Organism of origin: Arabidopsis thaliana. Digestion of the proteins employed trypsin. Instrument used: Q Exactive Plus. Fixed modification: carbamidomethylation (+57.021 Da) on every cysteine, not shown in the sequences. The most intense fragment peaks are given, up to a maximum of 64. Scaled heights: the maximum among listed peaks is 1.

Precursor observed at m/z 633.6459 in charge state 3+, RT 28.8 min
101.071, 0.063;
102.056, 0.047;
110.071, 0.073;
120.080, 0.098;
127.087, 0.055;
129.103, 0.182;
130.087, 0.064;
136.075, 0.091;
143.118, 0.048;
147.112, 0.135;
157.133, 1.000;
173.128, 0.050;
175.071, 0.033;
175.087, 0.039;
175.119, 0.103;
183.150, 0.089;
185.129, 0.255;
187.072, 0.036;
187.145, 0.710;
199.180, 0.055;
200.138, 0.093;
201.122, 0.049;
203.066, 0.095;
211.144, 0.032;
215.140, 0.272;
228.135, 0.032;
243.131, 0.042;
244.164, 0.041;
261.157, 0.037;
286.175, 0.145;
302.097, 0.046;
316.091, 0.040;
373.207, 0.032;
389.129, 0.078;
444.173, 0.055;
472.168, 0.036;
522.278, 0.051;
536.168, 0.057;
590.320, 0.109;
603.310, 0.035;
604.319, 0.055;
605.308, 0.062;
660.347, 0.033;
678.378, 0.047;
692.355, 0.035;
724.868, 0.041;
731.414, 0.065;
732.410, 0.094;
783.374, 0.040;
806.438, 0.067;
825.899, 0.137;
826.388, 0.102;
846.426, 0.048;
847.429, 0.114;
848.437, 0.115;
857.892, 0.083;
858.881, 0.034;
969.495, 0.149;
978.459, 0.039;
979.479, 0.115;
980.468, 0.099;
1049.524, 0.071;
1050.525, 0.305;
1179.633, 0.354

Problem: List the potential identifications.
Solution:
* AISDEGM[+15.9949]PIYQRPFMK | 99%

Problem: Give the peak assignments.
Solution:
Q immonium: 101.07
E immonium: 102.06
F immonium: 120.08
y1-H2O: 129.10
y1-NH3: 130.09
Y immonium: 136.08
y1: 147.11
a2: 157.13
b2: 185.13
a3: 244.16
DEG internal: 302.10
SDEG internal: 389.13
y4: 522.28
y9^2+: 590.32
y11-CH4SO^2+: 660.35
y5: 678.38
y11^2+: 692.36
y6: 806.44
y14-CH4SO^2+: 825.90
y14^2+: 857.89
y7: 969.50
y9: 1179.63